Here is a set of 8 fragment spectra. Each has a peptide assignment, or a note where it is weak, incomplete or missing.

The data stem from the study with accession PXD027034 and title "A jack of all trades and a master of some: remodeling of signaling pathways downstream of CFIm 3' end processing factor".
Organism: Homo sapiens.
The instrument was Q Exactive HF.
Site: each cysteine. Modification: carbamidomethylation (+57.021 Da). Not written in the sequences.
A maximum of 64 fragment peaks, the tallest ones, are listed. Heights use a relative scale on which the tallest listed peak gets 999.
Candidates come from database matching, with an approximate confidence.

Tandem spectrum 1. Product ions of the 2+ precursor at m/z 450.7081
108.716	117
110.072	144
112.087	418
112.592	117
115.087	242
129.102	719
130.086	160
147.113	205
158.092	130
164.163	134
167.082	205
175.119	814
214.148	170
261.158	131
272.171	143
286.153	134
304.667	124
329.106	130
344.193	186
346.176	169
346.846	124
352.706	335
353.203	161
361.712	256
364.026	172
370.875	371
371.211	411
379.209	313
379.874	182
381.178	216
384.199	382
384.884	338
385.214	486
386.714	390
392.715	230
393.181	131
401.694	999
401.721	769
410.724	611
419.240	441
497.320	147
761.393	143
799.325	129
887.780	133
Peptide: S(ph)RASFPR
Assignment confidence: 0.80
Could also be: SRAS(ph)FPR - 0.15
Annotation (top candidate):
108.716	117	?
110.072	144	?
112.087	418	R-NH3 immonium
112.592	117	?
115.087	242	?
129.102	719	?
130.086	160	?
147.113	205	?
158.092	130	y1-NH3
164.163	134	?
167.082	205	?
175.119	814	y1
214.148	170	?
261.158	131	?
272.171	143	y2
286.153	134	?
304.667	124	?
329.106	130	?
344.193	186	?
346.176	169	?
346.846	124	?
352.706	335	?
353.203	161	?
361.712	256	?
364.026	172	?
370.875	371	?
371.211	411	?
379.209	313	?
379.874	182	?
381.178	216	?
384.199	382	b4-H3PO4
384.884	338	?
385.214	486	?
386.714	390	?
392.715	230	?
393.181	131	?
401.694	999	?
401.721	769	parent-H3PO4(2+)
410.724	611	?
419.240	441	y3
497.320	147	?
761.393	143	?
799.325	129	?
887.780	133	?

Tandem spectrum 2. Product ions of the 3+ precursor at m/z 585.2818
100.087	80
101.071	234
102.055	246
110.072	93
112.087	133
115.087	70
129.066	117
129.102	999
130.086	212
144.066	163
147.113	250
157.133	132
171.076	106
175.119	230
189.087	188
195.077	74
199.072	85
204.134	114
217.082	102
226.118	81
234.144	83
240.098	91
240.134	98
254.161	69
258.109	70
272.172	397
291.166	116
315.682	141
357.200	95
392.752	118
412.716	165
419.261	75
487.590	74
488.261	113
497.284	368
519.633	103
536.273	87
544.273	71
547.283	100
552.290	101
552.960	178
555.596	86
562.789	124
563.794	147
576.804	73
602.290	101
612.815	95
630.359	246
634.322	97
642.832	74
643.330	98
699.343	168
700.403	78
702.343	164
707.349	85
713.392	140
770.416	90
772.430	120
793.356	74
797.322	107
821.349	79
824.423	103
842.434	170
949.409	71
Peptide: none found

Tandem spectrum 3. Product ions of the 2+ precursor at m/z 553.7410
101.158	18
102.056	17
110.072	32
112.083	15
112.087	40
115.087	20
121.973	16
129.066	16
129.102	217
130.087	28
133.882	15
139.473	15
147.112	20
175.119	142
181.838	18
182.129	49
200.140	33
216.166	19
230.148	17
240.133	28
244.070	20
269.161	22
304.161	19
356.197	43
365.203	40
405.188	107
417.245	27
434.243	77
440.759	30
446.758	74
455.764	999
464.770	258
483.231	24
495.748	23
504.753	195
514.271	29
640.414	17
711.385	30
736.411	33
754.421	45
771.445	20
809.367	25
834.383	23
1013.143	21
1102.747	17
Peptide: unknown

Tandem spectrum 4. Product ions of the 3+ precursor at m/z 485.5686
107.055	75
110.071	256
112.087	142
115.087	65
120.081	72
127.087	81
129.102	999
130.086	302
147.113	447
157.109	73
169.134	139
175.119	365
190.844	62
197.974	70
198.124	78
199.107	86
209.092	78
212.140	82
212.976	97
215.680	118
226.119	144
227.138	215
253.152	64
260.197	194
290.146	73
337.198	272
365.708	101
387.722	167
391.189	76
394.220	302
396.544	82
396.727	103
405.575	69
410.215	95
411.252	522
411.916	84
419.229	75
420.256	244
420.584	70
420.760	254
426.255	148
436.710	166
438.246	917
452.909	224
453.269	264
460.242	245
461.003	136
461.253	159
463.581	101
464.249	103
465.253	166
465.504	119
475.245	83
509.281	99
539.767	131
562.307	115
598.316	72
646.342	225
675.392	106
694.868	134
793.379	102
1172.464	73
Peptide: TPRT(ph)PRT(ph)PQLK
Assignment confidence: 0.55
Could also be: T(ph)PRTPRT(ph)PQLK - 0.35; T(ph)PRT(ph)PRTPQLK - 0.05
Annotation (top candidate):
107.055	75	?
110.071	256	?
112.087	142	R-NH3 immonium
115.087	65	?
120.081	72	?
127.087	81	?
129.102	999	y1-H2O
130.086	302	y1-NH3
147.113	447	y1
157.109	73	?
169.134	139	?
175.119	365	?
190.844	62	?
197.974	70	?
198.124	78	?
199.107	86	b2
209.092	78	?
212.140	82	?
212.976	97	?
215.680	118	?
226.119	144	?
227.138	215	?
253.152	64	?
260.197	194	y2
290.146	73	?
337.198	272	b3-H2O
365.708	101	?
387.722	167	?
391.189	76	?
394.220	302	?
396.544	82	?
396.727	103	?
405.575	69	?
410.215	95	?
411.252	522	y7-H3PO4(2+)
411.916	84	?
419.229	75	?
420.256	244	?
420.584	70	?
420.760	254	?
426.255	148	?
436.710	166	b7-H3PO4(2+)
438.246	917	b4-H3PO4
452.909	224	parent-H3PO4(3+)
453.269	264	?
460.242	245	y7(2+)
461.003	136	?
461.253	159	?
463.581	101	?
464.249	103	?
465.253	166	?
465.504	119	?
475.245	83	?
509.281	99	?
539.767	131	?
562.307	115	?
598.316	72	?
646.342	225	?
675.392	106	?
694.868	134	?
793.379	102	?
1172.464	73	?

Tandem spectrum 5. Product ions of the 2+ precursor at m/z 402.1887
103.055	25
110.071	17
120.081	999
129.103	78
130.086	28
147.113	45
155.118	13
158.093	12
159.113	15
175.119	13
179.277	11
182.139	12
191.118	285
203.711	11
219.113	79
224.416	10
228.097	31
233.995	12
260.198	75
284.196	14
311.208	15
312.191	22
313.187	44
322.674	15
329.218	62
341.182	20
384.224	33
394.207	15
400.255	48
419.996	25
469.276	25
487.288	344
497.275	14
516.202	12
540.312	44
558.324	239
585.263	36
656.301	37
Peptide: FASAS(ph)IK
Assignment confidence: 0.85
Could also be: FASAS(ph)LK - 0.15
Annotation (top candidate):
103.055	25	?
110.071	17	?
120.081	999	F immonium
129.103	78	y1-H2O
130.086	28	y1-NH3
147.113	45	y1
155.118	13	?
158.093	12	?
159.113	15	?
175.119	13	?
179.277	11	?
182.139	12	?
191.118	285	a2
203.711	11	?
219.113	79	b2
224.416	10	?
228.097	31	?
233.995	12	?
260.198	75	y2
284.196	14	?
311.208	15	?
312.191	22	?
313.187	44	?
322.674	15	?
329.218	62	y3-H3PO4
341.182	20	?
384.224	33	?
394.207	15	?
400.255	48	y4-H3PO4
419.996	25	?
469.276	25	?
487.288	344	y5-H3PO4
497.275	14	?
516.202	12	?
540.312	44	?
558.324	239	y6-H3PO4
585.263	36	y5
656.301	37	y6

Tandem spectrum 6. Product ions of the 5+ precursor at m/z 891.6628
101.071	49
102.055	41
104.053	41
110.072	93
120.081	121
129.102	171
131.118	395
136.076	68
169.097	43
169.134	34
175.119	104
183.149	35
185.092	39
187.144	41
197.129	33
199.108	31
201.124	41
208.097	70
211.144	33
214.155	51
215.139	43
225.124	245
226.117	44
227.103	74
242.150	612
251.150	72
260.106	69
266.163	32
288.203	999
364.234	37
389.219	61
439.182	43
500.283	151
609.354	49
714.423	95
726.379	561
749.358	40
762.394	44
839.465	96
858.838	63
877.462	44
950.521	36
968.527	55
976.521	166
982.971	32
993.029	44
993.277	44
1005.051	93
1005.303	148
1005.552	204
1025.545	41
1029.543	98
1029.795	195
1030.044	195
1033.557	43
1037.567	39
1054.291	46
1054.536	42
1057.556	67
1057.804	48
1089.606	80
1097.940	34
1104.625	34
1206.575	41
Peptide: none found

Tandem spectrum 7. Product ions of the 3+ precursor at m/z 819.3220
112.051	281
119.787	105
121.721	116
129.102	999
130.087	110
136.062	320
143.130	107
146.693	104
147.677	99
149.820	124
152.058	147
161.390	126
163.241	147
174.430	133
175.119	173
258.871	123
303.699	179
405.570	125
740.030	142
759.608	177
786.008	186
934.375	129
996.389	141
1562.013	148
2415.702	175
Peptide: unassigned

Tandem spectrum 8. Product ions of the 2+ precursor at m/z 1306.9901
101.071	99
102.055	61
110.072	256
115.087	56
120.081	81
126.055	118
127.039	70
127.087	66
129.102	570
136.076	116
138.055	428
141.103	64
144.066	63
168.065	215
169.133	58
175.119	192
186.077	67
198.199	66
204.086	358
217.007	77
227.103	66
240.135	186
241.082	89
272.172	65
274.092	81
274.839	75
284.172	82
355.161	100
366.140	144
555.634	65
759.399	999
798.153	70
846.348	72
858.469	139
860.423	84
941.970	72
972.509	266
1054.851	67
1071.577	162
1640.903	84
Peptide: no peptide assigned